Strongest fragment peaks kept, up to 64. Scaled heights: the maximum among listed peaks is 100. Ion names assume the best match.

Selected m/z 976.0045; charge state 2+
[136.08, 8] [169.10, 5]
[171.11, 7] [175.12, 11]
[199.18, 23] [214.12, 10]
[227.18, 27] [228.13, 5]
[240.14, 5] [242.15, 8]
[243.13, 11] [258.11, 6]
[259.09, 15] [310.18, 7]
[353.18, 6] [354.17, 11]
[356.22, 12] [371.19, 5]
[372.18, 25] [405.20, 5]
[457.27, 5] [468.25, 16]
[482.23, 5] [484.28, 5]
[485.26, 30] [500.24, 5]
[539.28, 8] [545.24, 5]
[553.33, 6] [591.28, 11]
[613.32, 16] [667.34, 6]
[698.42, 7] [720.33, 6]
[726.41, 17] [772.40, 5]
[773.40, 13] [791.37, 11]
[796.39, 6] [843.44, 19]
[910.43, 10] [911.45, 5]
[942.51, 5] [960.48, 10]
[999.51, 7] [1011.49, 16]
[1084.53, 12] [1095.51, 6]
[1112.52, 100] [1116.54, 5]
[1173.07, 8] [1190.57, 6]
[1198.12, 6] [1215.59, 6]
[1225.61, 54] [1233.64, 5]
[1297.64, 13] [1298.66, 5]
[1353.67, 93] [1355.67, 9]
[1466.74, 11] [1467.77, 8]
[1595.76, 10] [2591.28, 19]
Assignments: y2 +YK at 310.18 | y4 +SA at 468.25 | y5 +A at 539.28 | y6 +Q at 667.34 | y7 +E at 796.39 | y8 +N at 910.43 | y9 +T at 1011.49 | y10 +T at 1112.52 | y11 +I at 1225.61 | y13 +GA at 1353.67 | y14 +L at 1466.74 | b2 +LL at 227.18 | b3 +E at 356.22 | b4 +E at 485.26 | b7 +LGA at 726.41 | y10-NH3 at 1095.51 | a2 at 199.18 | a4 at 457.27 | int(LG) at 171.11 | int(LGA) at 242.15 | int(LE) at 243.13 | int(EQ) at 258.11 | int(EE) at 259.09 | int(LEE-H2O) at 354.17 | int(ELGA) at 371.19 | int(LEE) at 372.18 | imm. Y at 136.08
Candidates, best first:
1) LLEELGAITTNEQASAYK (99%)
PTMs: none; Calculated mass: 1949.9946 Da; Precursor error: -0.1 ppm; Matched intensity: 64%; Bond coverage: 13 of 17; Species: Enterobacter cloacae; Residues the ladder does not order: G6-A7, S15-A16, Y17-K18

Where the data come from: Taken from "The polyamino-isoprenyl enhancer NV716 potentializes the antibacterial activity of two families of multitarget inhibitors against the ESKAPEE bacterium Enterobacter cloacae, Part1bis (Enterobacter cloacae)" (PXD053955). The analysed material came from Enterobacter cloacae. Protein digestion was performed with trypsin. MS instrument: Q Exactive Plus. Peaks come from MaxQuant's processed lists, in which most multiply charged fragments are given as 1+.